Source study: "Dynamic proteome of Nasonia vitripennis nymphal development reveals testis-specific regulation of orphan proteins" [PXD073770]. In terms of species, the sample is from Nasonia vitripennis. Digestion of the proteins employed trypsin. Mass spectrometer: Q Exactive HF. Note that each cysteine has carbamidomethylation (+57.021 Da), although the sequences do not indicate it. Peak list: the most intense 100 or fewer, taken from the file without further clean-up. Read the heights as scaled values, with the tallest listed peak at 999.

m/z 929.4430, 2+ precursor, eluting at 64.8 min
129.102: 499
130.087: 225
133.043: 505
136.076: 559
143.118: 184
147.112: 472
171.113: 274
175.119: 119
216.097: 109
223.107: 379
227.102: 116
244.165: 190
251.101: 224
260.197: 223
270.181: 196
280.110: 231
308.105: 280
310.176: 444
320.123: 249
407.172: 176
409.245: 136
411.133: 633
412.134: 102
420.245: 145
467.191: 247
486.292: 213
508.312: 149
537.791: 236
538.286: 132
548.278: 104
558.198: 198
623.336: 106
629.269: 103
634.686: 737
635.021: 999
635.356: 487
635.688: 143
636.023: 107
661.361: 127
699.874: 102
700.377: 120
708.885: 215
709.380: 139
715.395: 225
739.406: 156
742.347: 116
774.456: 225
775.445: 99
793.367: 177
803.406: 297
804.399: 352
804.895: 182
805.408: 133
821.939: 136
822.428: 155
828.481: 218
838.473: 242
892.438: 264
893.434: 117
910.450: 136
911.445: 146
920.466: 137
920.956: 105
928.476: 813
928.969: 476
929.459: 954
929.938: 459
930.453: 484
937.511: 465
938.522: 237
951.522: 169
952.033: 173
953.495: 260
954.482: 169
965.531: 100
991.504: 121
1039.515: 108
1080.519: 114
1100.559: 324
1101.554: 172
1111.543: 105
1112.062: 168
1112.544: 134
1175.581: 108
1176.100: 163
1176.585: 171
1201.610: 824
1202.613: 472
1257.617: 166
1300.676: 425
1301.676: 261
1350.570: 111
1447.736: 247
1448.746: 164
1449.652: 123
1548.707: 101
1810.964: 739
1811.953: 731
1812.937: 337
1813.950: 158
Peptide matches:
1. SYCFVTFDSKDVVYK | near certain, 99%
Formula: C86H124N18O26S; Mass error: +3.2 ppm; Matched intensity: 35%; Bond coverage: 12 of 14; Source protein: RRM domain-containing protein (100119193, A0A7M7H8J1); Protein positions: 279-293; Protein's organism: Nasonia vitripennis; Stretches of unproven order: S1-Y2, S9-K10
Peak annotations:
129.10  y1-H2O
130.09  y1-NH3
133.04  immonium C(cam)
136.08  immonium Y
147.11  y1
223.11  a2
251.10  b2
310.18  y2
407.17  int(CFV)
409.25  y3
411.13  b3
412.13  b3 isotope
508.31  y4
558.20  b4
623.34  y5
804.40  y13 2+
804.90  y13 2+ isotope
838.47  y7
953.50  y8
1100.56  y9
1101.55  y9 isotope
1201.61  y10
1202.61  y10 isotope
1300.68  y11
1301.68  y11 isotope
1350.57  b11
1447.74  y12
1448.75  y12 isotope
1449.65  b12
1548.71  b13
Probably co-isolated: AYHEQLSVSEITNACFEPANQM[Oxidation]VK, 3+, precursor 928.10. Ions: b5 629.27, b6 742.35, y7 803.41, b11 1257.62